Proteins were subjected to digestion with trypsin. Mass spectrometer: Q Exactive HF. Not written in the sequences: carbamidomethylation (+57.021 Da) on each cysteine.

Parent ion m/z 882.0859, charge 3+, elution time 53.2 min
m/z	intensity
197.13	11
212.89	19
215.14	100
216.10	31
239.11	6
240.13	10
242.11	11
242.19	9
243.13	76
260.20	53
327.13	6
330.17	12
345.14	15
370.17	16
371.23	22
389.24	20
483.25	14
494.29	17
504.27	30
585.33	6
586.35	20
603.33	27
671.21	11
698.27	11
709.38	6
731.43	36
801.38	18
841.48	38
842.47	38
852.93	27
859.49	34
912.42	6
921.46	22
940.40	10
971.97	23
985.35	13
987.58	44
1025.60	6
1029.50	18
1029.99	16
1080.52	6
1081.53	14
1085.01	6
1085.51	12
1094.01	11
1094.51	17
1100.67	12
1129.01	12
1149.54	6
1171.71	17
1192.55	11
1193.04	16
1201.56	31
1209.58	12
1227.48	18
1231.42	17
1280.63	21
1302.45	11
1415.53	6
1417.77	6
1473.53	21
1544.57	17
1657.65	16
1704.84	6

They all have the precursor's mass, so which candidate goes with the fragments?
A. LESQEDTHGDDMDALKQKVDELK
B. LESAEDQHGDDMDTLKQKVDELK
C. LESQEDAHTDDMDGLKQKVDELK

A

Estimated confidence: 0.99
Peak identities:
  215.14 a2
  216.10 int SQ
  239.11 int TH
  242.19 y2-H2O
  243.13 b2
  260.20 y2
  327.13 int ESQ-H2O
  330.17 b3
  345.14 int ESQ
  371.23 y3-H2O
  389.24 y3
  494.29 y8²⁺
  504.27 y4
  585.33 y5-H2O
  586.35 y10²⁺
  603.33 y5
  709.38 y12²⁺
  731.43 y6
  801.38 y21³⁺
  841.48 y7-H2O
  842.47 y7-NH3
  852.93 y15²⁺
  859.49 y7
  921.46 y16²⁺
  940.40 b8
  971.97 y17²⁺
  987.58 y8
  1029.50 y18²⁺
  1085.01 y19-H2O²⁺
  1085.51 y19-NH3²⁺
  1094.01 y19²⁺
  1094.51 y19²⁺+i
  1100.67 y9
  1149.54 y20-NH3²⁺
  1171.71 y10
  1192.55 y21-H2O²⁺
  1193.04 b21²⁺
  1201.56 y21²⁺
  1227.48 b11
  1417.77 y12
  1473.53 b13
  1544.57 b14
  1657.65 b15
  1704.84 y15